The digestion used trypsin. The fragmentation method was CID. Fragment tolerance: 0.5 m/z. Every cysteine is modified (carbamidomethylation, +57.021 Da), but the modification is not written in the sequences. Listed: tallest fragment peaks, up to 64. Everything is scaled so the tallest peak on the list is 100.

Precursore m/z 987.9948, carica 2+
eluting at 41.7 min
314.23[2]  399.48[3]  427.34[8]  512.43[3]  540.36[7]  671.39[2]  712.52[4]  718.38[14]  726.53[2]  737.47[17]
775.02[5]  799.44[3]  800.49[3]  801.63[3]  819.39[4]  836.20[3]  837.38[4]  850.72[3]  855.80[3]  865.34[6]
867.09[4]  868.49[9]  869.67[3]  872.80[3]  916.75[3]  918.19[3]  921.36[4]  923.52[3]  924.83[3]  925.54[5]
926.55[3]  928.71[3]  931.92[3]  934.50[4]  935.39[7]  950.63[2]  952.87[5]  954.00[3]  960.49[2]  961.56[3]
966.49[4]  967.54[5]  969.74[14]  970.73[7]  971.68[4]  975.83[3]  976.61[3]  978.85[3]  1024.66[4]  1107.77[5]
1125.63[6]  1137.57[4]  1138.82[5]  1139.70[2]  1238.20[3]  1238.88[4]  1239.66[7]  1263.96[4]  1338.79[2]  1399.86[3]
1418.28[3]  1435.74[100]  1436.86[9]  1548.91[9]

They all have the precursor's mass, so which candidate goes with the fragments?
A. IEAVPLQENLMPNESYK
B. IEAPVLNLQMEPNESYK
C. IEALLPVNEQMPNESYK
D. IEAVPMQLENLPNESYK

Choice C, IEALLPVNEQMPNESYK.

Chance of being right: 99%
Identified fragments: 737.47 y6; 868.49 y7; 1125.63 y9; 1239.66 y10; 1338.79 y11; 1435.74 y12; 718.38 y12 2+; 1548.91 y13; 775.02 y13 2+; 867.09 y15 2+; 314.23 b3; 427.34 b4; 540.36 b5; 850.72 b8; 1107.77 b10; 1238.88 b11; 961.56 b9-H2O; 512.43 a5; 869.67 y7 isotope; 1436.86 y12 isotope